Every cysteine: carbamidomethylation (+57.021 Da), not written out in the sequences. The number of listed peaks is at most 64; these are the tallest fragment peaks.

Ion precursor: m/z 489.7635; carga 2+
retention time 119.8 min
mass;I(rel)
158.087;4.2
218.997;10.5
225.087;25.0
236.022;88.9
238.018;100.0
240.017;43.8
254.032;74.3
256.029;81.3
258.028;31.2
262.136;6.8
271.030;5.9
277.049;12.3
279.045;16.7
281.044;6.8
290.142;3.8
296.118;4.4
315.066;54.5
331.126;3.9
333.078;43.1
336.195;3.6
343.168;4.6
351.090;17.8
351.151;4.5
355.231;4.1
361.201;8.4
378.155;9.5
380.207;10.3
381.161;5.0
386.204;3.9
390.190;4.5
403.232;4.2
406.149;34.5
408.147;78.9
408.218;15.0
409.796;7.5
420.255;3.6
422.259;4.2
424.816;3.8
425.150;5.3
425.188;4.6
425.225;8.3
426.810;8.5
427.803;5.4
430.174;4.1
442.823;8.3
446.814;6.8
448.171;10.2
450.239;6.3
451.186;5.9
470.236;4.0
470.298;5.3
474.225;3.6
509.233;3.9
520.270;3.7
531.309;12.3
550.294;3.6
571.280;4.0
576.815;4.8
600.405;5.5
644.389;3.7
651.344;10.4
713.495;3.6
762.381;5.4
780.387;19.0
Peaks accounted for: y6 780.387, y5 651.344, y6-H2O 762.381, y3 403.232, y3-NH3 386.204, y2 290.142, y4 550.294
Peptide call: VVETFIDR
Posterior probability: 90%
Calculated mass: 977.5182 Da
Backbone bonds with an ion: 5 of 7
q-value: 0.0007
Protein match: Major capsid protein (gp32, A9J7B7)
Location: 179-186

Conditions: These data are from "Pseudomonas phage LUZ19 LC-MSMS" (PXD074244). The sample material stems from Pseudomonas phage LUZ19. Digestion enzyme: trypsin. The spectra were recorded on impact II.